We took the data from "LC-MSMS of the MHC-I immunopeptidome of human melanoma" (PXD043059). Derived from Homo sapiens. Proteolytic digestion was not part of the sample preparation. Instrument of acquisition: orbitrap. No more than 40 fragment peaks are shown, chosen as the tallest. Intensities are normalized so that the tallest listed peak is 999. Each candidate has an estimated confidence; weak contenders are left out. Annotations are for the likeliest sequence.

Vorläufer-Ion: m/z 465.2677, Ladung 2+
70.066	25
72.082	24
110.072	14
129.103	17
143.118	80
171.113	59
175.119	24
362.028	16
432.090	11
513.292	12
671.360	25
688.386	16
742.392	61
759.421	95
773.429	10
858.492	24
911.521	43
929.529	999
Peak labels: y1 +R = 175.119, y7 = 688.386, y8 +A = 759.421, y9 +V = 858.492, b2 +AV = 171.113, y5-NH3 = 513.292, y7-NH3 = 671.360, y8-NH3 = 742.392, a2 = 143.118, prec = 929.529, V immonium = 72.082
Leading candidate: AVAGTGARAR
Estimated probability: 0.90
Chemical formula: C37H68N16O12; Mass error: +0.6 ppm; Explained intensity: 91%; Bond coverage: 4 of 9; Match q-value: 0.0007; Protein match: Armadillo repeat-containing X-linked protein 2 (ARMCX2, Q7L311); Residues: 45-54; Protein's organism: Homo sapiens; Order not fixed by the main ion series: G4-A9